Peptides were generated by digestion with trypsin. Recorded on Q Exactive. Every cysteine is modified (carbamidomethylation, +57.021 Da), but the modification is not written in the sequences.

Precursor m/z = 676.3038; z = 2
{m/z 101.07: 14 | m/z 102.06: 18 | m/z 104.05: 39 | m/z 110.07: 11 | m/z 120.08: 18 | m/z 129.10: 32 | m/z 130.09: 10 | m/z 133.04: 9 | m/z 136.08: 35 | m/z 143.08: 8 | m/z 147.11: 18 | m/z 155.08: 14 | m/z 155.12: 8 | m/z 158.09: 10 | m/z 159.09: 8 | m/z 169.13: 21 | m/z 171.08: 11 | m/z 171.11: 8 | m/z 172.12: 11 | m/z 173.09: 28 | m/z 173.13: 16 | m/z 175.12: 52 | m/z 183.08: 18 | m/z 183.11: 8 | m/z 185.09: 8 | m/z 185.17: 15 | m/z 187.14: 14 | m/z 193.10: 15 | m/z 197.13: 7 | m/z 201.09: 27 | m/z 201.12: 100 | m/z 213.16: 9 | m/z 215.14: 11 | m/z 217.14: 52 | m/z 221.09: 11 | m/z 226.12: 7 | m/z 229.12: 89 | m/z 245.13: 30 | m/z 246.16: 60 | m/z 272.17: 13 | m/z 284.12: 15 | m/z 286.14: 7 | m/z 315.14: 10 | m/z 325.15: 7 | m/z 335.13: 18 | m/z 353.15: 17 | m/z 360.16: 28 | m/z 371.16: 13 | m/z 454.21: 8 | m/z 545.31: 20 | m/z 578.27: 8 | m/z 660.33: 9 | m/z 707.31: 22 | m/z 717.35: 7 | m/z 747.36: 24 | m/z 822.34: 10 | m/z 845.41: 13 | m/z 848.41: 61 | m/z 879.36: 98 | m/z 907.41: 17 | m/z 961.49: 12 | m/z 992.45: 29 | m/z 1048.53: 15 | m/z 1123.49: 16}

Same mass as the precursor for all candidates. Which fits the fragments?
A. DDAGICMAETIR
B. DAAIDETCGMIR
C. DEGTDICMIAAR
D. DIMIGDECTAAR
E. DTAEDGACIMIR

Option D: DIMIGDECTAAR.

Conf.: firm
Peak labels: 201.12: a2 | 879.36: y8 | 229.12: b2 | 246.16: y2 | 217.14: internal IM-28 | 175.12: y1 | 104.05: Imm-M | 245.13: internal IM | 992.45: y9 | 360.16: b3 | 173.09: internal TA | 707.31: y6 | 102.06: Imm-E | 1123.49: y10 | 155.08: internal TA-18 | 822.34: y7 | 158.09: y1-17 | 133.04: Imm-C(cam) | 143.08: internal AA | 578.27: y5 | 171.11: internal IG | 286.14: internal IGD